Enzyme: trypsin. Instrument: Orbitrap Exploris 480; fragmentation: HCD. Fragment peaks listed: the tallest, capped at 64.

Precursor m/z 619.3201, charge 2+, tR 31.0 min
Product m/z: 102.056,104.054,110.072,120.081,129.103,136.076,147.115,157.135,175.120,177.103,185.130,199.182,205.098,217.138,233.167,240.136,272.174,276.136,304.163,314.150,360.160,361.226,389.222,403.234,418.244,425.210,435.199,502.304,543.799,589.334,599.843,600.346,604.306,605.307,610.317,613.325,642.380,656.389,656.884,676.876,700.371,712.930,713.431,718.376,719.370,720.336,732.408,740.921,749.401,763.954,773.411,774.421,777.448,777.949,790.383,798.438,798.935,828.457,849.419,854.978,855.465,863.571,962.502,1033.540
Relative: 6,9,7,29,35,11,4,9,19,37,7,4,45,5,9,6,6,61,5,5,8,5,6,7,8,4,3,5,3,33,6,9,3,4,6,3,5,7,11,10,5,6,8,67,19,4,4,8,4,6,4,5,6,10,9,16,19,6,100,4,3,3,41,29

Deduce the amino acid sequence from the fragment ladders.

The precursor is at m/z 619.3201, its charge is 2+, and its neutral mass is 1236.626 Da.

The y ions, taken from the C-terminus, build up from water plus a proton (19.018):
y1 175.120: +156.102 = R
y2 304.163: +129.043 = E
y3 403.234: +99.071 = V
y4 502.304: +99.070 = V
y5 589.334: +87.030 = S
y6 718.376: +129.042 = E
y7 849.419: +131.043 = M
y8 962.502: +113.083 = L/I
y9 1033.540: +71.038 = A
Subtract the last y ion from the whole peptide (MH+): 204.09 = possibly F + G

Series: b; read from: N-terminus; start: a proton (1.007):
b2 205.098: +204.091 = possibly F + G
b3 276.136: +71.038 = A
b4 389.222: +113.086 = L/I

Sequence with mass gaps: <204.091>ALMESVVER. Mass does not tell L from I, so L stands for either.

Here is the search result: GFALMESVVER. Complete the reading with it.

The gap of 204.091 is GF, calculated 204.090.
Its calculated mass is 1236.617 Da, and the precursor gives 1236.626.

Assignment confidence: 0.99
Annotation:
y(1): 175.120
y(2): 304.163
y(3): 403.234
y(4): 502.304
y(5): 589.334
y(6): 718.376
y(7): 849.419
y(7)^2: 425.210
y(8): 962.502
y(9): 1033.540
b(2): 205.098
b(3): 276.136
b(4): 389.222
y(6)-H2O: 700.371
a(2): 177.103
a(4): 361.226
p-H2O^2: 610.317
internal-AL-CO: 157.135
internal-AL: 185.130
immonium E: 102.056
immonium M: 104.054
immonium F: 120.081